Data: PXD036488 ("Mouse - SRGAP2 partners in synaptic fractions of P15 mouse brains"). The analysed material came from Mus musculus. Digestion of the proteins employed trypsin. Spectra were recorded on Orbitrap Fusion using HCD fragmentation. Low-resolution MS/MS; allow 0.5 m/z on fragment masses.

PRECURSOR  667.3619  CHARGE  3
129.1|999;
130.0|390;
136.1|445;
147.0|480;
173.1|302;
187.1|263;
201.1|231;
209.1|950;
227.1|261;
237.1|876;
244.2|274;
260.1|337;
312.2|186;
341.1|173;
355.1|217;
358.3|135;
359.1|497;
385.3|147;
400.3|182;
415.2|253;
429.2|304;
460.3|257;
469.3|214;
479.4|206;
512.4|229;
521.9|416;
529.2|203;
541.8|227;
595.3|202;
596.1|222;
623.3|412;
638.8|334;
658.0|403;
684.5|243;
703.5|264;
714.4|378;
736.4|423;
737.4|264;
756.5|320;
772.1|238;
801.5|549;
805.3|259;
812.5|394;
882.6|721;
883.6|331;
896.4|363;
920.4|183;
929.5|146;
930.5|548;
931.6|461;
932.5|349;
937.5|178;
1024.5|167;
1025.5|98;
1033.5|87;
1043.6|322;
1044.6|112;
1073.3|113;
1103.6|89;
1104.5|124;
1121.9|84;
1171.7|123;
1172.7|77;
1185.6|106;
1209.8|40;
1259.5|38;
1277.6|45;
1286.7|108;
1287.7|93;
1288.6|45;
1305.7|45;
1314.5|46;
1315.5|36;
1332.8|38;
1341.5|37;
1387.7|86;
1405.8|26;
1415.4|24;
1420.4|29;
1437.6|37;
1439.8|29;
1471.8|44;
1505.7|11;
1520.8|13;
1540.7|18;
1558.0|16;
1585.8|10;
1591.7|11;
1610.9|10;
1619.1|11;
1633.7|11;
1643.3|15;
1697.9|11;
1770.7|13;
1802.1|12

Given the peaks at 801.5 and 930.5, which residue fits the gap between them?
Here the gap is 129.0, a match for glutamate (E) with its residue mass of 129.0.

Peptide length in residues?
Peptide length = 18 residues.

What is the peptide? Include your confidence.
HVYEGKDGAIEDIITVLK (99%)

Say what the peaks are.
{"y1-H2O": 129.1, "imm(Y)": 136.1, "y1": 147.0, "a2": 209.1, "b2": 237.1, "y2": 260.1, "y3": 359.1, "b3": 400.3, "b7++": 415.2, "y4": 460.3, "b9++": 479.4, "b4": 529.2, "b12++": 658.0, "b13++": 714.4, "y14++": 736.4, "y7": 801.5, "b15-H2O++": 812.5, "y16++": 882.6, "y8": 930.5, "y9": 1043.6, "y9 M+1": 1044.6, "y11": 1171.7, "y11 M+1": 1172.7, "y12": 1286.7, "y12 M+1": 1287.7, "b12": 1314.5, "b12 M+1": 1315.5, "y14": 1471.8, "b14": 1540.7}

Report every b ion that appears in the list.
b2, b3, b4, b7, b9, b12, b13 and b14.